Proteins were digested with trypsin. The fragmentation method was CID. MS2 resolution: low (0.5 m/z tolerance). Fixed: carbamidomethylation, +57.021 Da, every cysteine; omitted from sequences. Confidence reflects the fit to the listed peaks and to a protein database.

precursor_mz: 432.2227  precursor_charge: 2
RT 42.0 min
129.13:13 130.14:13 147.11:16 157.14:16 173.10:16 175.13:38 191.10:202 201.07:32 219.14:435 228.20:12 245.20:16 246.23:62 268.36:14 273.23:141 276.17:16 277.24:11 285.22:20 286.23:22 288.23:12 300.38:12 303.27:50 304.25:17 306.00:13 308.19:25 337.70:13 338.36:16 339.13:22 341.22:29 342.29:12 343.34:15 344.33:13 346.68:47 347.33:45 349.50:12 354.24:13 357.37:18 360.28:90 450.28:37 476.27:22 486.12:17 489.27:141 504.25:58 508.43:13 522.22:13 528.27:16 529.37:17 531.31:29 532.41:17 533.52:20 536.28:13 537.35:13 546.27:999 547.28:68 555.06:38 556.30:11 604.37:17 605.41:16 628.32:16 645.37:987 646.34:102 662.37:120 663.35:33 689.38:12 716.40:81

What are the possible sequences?
FAVGEGQR (99%)

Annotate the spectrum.
175.13,y1
191.10,a2
201.07,b2-H2O
219.14,b2
286.23,y2-NH3
303.27,y2
347.33,a4
360.28,y3
476.27,a5
489.27,y4
504.25,b5
546.27,y5
547.28,y5 13C
645.37,y6
646.34,y6 13C
716.40,y7

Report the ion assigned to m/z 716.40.
The peak at m/z 716.40 belongs to y7, i.e. the last 7 residues (AVGEGQR), charge 1+.

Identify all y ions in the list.
y1, y2, y3, y4, y5, y6 and y7.